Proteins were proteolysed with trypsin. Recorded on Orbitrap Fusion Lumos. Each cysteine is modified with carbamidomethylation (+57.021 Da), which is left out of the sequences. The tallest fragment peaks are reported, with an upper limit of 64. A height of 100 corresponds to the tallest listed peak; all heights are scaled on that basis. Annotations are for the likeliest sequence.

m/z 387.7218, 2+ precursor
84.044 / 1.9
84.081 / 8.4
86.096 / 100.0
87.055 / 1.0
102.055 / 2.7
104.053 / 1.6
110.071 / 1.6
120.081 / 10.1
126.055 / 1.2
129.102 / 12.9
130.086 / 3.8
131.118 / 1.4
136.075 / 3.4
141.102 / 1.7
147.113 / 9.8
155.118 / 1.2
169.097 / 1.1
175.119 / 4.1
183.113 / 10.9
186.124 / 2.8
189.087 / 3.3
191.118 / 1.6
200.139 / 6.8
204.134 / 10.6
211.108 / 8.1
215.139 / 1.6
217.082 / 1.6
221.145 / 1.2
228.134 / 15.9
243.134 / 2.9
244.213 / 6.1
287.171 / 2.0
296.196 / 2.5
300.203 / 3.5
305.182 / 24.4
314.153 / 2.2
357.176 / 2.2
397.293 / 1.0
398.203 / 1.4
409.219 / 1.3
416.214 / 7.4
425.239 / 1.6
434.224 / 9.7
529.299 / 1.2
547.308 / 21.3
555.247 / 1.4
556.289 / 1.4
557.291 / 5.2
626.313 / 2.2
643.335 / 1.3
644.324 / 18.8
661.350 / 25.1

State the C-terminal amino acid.
Lysine (K).

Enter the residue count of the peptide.
Residues: 7.

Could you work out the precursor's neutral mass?
From (m/z − 1.00728) × 2 we get 773.429 Da.

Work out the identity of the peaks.
147.113 (y1); 204.134 (y2); 305.182 (y3); 434.224 (y4); 547.308 (y5); 661.350 (y6); 228.134 (b2); 129.102 (y1-H2O); 130.086 (y1-NH3); 186.124 (y2-H2O); 287.171 (y3-H2O); 416.214 (y4-H2O); 529.299 (y5-H2O); 643.335 (y6-H2O); 644.324 (y6-NH3); 211.108 (b2-NH3); 200.139 (a2); 215.139 (int(LE-CO)); 243.134 (int(LE)); 357.176 (int(NLE)); 84.044 (imm E-H2O); 84.081 (imm K-NH3); 86.096 (imm L/I); 87.055 (imm N); 102.055 (imm E)

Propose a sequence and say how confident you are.
LNLETGK - very high

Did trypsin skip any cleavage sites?
It has none.